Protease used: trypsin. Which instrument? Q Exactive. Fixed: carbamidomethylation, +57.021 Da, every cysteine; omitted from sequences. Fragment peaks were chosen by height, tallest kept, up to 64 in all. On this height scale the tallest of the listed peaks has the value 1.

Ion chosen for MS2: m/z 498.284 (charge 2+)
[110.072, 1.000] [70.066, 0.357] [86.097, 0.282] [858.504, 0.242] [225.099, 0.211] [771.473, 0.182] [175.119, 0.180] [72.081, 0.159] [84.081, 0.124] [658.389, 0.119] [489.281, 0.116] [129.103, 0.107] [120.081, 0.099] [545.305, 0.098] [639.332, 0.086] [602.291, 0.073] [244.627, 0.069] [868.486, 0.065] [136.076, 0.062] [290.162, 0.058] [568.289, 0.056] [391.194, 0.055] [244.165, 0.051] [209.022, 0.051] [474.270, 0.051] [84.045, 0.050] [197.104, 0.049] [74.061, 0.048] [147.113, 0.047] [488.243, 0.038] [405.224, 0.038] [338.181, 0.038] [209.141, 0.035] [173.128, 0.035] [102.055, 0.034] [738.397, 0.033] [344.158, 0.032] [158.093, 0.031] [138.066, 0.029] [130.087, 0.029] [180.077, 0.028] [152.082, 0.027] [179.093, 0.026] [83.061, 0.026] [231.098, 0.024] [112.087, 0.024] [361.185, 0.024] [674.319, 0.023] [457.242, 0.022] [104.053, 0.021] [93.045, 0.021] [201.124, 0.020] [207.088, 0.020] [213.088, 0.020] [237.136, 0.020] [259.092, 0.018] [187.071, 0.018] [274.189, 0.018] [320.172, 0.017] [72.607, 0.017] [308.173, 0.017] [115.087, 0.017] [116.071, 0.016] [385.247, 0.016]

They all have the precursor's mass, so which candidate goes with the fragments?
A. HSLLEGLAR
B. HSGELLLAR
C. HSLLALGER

Select C (HSLLALGER). Looking at matched b and y ions, we get 7 for A, 4 for B and 9 for C.

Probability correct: 99%
Annotated peaks:
  84.045 imm(E-H2O)
  86.097 imm(L/I)
  102.055 imm(E)
  110.072 imm(H)
  112.087 imm(R-NH3)
  158.093 y1-NH3+
  173.128 internal-SL-CO
  175.119 y1+
  187.071 internal-GE
  197.104 a2+
  201.124 internal-SL
  207.088 b2-H2O+
  225.099 b2+
  320.172 b3-H2O+
  338.181 b3+
  344.158 y3-NH3+
  361.185 y3+
  385.247 internal-SLLA
  457.242 y4-NH3+
  474.270 y4+
  489.281 precursor-H2O++
  545.305 y5+
  658.389 y6+
  771.473 y7+
  858.504 y8+